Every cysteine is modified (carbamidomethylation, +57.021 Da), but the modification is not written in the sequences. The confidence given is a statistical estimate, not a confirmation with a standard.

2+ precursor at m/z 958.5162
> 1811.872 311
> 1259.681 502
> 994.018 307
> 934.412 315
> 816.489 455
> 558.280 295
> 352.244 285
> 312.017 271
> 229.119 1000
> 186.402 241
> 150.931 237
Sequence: LDVETVESQVSQLILDK
Est. probability: 0.90
Chemical formula: C83H142N20O31; Calculated monoisotopic mass: 1915.0150 Da; Error: +1.5 ppm; Source protein: Probable 26S proteasome regulatory subunit rpn-6.2 (25N14.45, Q586L6); Protein positions: 359-375; Species: Trypanosoma brucei; Residues whose order the peaks leave open: L1-D2, V3-T5, E7-V10, S11-K17
Interpreted peaks:
b2: 229.119
y11: 1259.681
y7: 816.489
b5: 558.280

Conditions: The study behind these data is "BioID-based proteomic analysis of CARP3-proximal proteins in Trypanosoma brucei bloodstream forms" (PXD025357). Organism of origin: Trypanosoma brucei. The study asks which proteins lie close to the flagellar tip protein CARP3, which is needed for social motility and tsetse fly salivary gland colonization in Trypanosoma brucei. The proteins were cleaved with trypsin. The instrument used was Q Exactive. The peak lists were processed by MaxQuant, which moves fragments of known charge to their 1+ m/z.